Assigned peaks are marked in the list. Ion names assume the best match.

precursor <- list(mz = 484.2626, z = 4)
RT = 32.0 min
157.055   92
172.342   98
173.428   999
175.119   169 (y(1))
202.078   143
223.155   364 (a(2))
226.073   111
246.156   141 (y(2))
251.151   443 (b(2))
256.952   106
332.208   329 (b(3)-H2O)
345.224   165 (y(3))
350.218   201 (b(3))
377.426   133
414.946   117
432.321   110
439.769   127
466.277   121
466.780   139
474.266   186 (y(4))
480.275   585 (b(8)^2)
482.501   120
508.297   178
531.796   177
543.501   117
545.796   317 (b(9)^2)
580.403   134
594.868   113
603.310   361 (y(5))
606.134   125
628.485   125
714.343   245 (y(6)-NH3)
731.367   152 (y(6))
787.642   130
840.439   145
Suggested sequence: HLVPLRDQMLQEEVAR
Estimated probability: 99%
Molecular formula: C83H140N26O25S; Calculated mass: 1933.0204 Da; Precursor neutral mass: 1933.021 Da

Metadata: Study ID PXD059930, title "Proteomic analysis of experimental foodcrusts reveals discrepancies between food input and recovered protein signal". The enzyme used for digestion was trypsin. Instrument = Orbitrap Fusion; fragmentation = HCD.